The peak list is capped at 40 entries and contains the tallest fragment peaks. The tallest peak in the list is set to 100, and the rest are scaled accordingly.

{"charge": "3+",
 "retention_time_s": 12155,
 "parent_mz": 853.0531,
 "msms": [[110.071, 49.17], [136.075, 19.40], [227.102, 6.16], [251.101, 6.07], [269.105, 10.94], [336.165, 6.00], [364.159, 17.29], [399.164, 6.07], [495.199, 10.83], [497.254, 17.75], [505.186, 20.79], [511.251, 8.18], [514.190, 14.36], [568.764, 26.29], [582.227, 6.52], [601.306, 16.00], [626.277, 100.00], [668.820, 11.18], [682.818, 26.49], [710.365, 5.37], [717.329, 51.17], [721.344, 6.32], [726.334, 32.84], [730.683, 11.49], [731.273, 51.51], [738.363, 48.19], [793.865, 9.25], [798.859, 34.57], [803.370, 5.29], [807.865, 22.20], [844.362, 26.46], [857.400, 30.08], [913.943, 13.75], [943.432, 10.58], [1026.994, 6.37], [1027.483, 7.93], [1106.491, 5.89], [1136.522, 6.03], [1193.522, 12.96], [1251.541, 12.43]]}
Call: [-17.0265]-QGLYRHPWDDISYVLPEHMSM
Certainty: 0.99
Modifications: cyclisation to pyroglutamate on the N-terminus; Precursor mass error: -7.5 ppm; Explained intensity: 91%; Protein's organism: Homo sapiens; Order not shown by the fragments: Q1-R5, P7-W8, P16-E17, H18-M21
Explained peaks: b10^2 at 626.277, y6 at 731.273, b12-H2O^2 at 717.329, imm. H at 110.071, b6 at 738.363, b13-H2O^2 at 798.859, b12^2 at 726.334, b14^2 at 857.400, b11^2 at 682.818, y7 at 844.362, b9^2 at 568.764, b13^2 at 807.865, y4 at 505.186, imm. Y at 136.075, internal PEH at 364.159, b5 at 601.306, internal PWDD at 514.190, b15^2 at 913.943, y10 at 1193.522, b10 at 1251.541, internal HM at 269.105, internal PEHM at 495.199, y8 at 943.432, b8^2 at 511.251, internal PEHMS at 582.227, b17^2 at 1026.994, b6-NH3 at 721.344, internal PE at 227.102, internal SY at 251.101, internal PWD at 399.164, b9 at 1136.522, y9 at 1106.491, a6 at 710.365

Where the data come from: The sample was sourced from Homo sapiens. For these spectra the fragmentation method was HCD.